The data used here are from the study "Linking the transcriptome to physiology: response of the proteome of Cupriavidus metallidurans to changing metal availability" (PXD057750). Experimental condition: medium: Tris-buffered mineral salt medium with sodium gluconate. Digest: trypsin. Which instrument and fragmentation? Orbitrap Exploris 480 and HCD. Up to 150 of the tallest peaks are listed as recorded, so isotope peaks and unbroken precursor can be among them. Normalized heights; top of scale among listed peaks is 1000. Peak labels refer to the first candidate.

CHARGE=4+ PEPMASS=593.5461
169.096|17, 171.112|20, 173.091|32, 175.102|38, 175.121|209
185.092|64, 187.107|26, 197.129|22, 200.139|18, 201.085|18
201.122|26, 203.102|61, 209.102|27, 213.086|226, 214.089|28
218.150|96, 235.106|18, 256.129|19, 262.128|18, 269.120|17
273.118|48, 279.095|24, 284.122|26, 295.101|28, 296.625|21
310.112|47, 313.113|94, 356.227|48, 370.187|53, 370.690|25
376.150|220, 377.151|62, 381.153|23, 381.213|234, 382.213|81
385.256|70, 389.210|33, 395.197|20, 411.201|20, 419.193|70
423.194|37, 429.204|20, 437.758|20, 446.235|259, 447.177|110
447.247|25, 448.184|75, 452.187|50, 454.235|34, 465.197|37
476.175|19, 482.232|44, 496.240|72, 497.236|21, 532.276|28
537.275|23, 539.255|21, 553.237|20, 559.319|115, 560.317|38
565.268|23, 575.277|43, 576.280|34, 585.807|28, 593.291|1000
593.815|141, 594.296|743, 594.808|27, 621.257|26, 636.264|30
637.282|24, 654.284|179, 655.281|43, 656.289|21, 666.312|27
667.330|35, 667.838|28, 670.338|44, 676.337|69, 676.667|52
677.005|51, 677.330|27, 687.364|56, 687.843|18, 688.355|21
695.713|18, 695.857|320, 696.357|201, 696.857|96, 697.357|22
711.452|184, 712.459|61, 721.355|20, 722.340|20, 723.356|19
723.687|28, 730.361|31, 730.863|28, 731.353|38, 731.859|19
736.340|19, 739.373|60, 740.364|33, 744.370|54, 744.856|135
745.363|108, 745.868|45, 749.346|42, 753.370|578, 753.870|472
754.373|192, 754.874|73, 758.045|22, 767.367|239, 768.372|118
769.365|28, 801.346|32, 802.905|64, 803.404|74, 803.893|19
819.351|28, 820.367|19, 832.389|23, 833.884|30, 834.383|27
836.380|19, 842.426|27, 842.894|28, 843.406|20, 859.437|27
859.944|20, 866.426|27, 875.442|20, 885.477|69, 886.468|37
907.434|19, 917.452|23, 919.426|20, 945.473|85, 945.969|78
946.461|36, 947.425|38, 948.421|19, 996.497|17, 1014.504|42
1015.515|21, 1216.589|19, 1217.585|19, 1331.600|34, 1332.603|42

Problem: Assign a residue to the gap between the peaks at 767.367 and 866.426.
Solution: Gap of 99.059 observed, consistent with residue mass 99.068 for valine (V).

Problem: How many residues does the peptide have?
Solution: Number of residues: 22.

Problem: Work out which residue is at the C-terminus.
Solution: That is arginine (R).

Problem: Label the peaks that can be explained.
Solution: 753.370 y13^2, 753.870 y13^2 isotope, 695.857 y12^2, 446.235 y4, 767.367 b8, 175.121 y1, 696.357 y12^2 isotope, 754.373 y13^2 2nd isotope, 654.284 b7, 744.856 y13-NH3^2, 768.372 b8 isotope, 559.319 y5, 745.363 y13-NH3^2 isotope, 696.857 y12^2 2nd isotope, 945.473 y17^2, 945.969 y17^2 isotope, 803.404 y14^2 isotope, 754.874 y13^2 3rd isotope, 496.240 b14^3, 676.337 y18^3, 885.477 y8, 185.092 b2-H2O, 802.905 y14^2, 203.102 b2, 739.373 a8, 687.364 y6, 744.370 y13-H2O^2, 676.667 y18^3 isotope, 677.005 y18^3 2nd isotope, 273.118 y2-NH3, 310.112 internal-HGD, 745.868 y13-NH3^2 2nd isotope, 482.232 b5, 670.338 y6-NH3, 655.281 b7 isotope, 1014.504 y9, 749.346 b8-H2O, 423.194 internal-HGDL, 389.210 y3, 173.091 internal-TA, 833.884 b16-H2O^2, 636.264 b7-H2O, 585.807 y10^2, 723.687 y20^3, 842.894 b16^2, 834.383 b16-H2O^2 isotope, 866.426 b9, 859.437 y15^2, 209.102 internal-AH, 381.153 internal-AHGD, 697.357 y12^2 3rd isotope, 656.289 b7 2nd isotope, 539.255 b6, 1015.515 y9 isotope, 171.112 internal-LG, 429.204 y4-NH3, 859.944 y15^2 isotope, 256.129 b3-H2O, 996.497 y9-H2O

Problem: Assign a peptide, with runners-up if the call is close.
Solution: TTAAHGDLVN(deam)GYREPTQLGVDR (prob. 0.99)

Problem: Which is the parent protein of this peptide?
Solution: Type III pantothenate kinase (coaX, Q1LSB6), residues 103 to 124.

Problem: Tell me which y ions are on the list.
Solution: y1, y3, y4, y5, y6, y8, y9, y10, y12, y13, y14, y15, y17, y18 and y20.

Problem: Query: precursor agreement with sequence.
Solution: Compared with the calculated m/z (593.5464), the error amounts to -0.5 ppm.